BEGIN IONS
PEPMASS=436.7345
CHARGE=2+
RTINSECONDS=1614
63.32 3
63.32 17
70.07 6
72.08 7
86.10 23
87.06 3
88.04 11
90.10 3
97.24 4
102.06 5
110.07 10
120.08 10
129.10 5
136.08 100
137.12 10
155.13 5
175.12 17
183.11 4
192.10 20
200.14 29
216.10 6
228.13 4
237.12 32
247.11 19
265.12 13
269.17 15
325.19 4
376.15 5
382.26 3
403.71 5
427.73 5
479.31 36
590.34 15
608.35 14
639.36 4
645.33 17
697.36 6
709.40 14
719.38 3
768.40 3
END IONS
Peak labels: y1 at 155.13 | y2 at 269.17 | y3 at 382.26 | y4 at 479.31 | y5 at 608.35 | y6 at 709.40 | b2 at 265.12 | y1-H2O at 137.12 | y5-H2O at 590.34 | b2-H2O at 247.11 | b3-H2O at 376.15 | a2 at 237.12 | precursor-H2O^2 at 427.73 | internal LN-CO at 200.14 | internal LN at 228.13 | internal PLN at 325.19 | immonium P at 70.07 | immonium L/I at 86.10 | immonium N at 87.06 | immonium E at 102.06 | immonium Y at 136.08
First choice: YTEPLNK(+8.01), probability 0.99
Mods: a heavy SILAC label on K7; Formula: C33[13C]6H61N7[15N]2O13; Monoisotopic mass: 871.4531 Da; Precursor error: +1.6 ppm; Protein match: Malic enzyme (Men-b, E1JIZ4); Position in protein: 103-109

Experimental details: Sampled organism(s): Drosophila melanogaster. The sample: strain: S2R+; material: cells; silac mix: Hakai knockdown (heavy) vs lacZ control knockdown (light), forward. Enzyme: trypsin. Fragmentation was carried out by HCD, with Q Exactive Plus as the instrument.